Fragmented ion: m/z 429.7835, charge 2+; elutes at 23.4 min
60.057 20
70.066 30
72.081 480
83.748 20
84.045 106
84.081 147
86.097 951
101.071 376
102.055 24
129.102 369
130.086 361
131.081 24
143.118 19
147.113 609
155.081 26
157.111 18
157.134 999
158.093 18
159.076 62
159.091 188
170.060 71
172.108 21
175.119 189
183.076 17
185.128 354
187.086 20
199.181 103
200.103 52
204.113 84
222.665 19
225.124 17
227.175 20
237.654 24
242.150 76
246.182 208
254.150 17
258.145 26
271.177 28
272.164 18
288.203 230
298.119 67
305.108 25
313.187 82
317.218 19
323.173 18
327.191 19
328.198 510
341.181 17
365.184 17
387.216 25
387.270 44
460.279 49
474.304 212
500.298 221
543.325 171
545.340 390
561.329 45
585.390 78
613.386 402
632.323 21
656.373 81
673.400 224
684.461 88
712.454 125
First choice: RVMLLVK [0.80]
Labelled peaks: 147.11 = y1 | 246.18 = y2 | 387.22 = b3 | 500.30 = b4 | 613.39 = b5 | 712.45 = b6 | 129.10 = y1-18 | 130.09 = y1-17 | 585.39 = a5 | 684.46 = a6 | 72.08 = imm V | 84.08 = imm K-17 | 86.10 = imm L/I
Probable second peptide in the scan: ALQASVLR (2+), giving 175.12 = y1 | 185.13 = b2 | 288.20 = y2 | 313.19 = b3 | 387.27 = y3 | 474.30 = y4 | 545.34 = y5 | 673.40 = y6

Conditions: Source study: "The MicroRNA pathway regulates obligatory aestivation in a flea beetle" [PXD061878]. The origin of the sample is Psylliodes chrysocephalus. Recorded for this sample: material: whole body, adult females (pool of 4). The digestion used trypsin. Run on Q Exactive, fragmented with HCD.